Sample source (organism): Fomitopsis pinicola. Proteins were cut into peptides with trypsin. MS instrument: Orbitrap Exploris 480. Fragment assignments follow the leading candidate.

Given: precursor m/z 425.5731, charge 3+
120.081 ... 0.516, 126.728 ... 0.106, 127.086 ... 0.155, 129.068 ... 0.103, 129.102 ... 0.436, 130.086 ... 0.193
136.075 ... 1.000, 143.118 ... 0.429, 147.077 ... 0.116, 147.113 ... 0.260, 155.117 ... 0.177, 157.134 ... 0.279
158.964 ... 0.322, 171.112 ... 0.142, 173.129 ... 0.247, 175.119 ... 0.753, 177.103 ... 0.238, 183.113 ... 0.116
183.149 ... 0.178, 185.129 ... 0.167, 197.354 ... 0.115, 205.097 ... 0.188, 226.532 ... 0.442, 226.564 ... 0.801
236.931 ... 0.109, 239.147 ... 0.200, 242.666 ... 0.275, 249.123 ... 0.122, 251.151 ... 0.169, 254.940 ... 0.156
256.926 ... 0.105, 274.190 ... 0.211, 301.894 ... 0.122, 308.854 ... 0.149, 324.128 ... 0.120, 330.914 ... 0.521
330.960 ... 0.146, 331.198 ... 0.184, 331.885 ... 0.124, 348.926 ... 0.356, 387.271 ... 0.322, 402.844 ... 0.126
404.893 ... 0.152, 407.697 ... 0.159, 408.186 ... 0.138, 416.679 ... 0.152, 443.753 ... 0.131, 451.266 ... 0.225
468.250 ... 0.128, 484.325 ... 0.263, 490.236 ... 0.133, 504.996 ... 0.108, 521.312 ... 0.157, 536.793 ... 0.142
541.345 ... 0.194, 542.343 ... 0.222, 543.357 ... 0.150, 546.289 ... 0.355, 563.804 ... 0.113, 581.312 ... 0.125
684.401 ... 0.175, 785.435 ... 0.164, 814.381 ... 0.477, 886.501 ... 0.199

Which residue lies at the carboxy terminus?
Arginine [R].

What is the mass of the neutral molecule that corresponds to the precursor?
1273.697 Da, where the mass equals 3 times (m/z − 1.00728).

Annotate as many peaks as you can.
{"y_1 +R": 175.119, "y_5": 684.401, "y_7 +TT": 886.501, "y_7^2+": 443.753, "y_10^2+ +AGF": 581.312, "b_2 +IA": 185.129, "y_9-H2O^2+": 536.793, "a_2": 157.134, "immonium F": 120.081}

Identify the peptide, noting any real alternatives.
#1 IAGFTTHLMKR, probability 0.99

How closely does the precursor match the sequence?
Since the calculated m/z is 425.5728, the error works out to +0.8 ppm.

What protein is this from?
40S ribosomal protein S17 (DAEQUDRAFT_699665, A0A165L032, Daedalea quercina), residues 50 to 60; it is shared, with other genes numbering 1.